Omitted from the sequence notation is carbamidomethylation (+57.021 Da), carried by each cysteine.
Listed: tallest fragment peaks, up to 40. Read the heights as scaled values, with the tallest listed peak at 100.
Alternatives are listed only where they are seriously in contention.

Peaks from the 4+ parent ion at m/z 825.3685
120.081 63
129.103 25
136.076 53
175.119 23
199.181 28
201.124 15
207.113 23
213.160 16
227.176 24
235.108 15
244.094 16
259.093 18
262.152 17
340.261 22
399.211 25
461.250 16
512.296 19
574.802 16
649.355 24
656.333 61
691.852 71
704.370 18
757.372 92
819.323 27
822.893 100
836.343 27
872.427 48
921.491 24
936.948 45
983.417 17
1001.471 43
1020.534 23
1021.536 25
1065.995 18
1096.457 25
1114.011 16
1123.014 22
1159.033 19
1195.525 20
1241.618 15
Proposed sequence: YADNEGSVFANEEEVMMAYQSGQVHLHSR
Confidence: confident
Lower-ranked matches: none close
Modifications: none | Cleavages seen: 19 of 28 | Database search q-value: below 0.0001 | Observed mass: 3297.445 Da
Assigned peaks: 120.081 [immonium F], 136.076 [immonium Y], 175.119 [y1], 207.113 [a2], 235.108 [b2], 244.094 [int(NE)], 259.093 [int(EE)], 262.152 [y2], 399.211 [y3], 512.296 [y4], 574.802 [y10(2+)], 649.355 [y5], 656.333 [y11(2+)], 691.852 [y12(2+)], 757.372 [y13(2+)], 819.323 [b8-17], 822.893 [y14(2+)], 836.343 [b8], 872.427 [y15(2+)], 936.948 [y16(2+)], 983.417 [b9], 1001.471 [y17(2+)], 1020.534 [y9], 1021.536 [y9 M+1], 1065.995 [y18(2+)], 1114.011 [y19-18(2+)], 1123.014 [y19(2+)]

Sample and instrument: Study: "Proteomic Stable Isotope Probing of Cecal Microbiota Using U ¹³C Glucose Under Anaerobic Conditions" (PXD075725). Sample details: organism: mouse cecal microbiota; treatment: 100% U-13C glucose labelling; medium: deoxygenated M9 medium with 0.3 g/L sodium thioglycolate; setting: anaerobic incubation. Protease used: trypsin. Spectra were acquired by HCD fragmentation; the instrument was Orbitrap Fusion Lumos.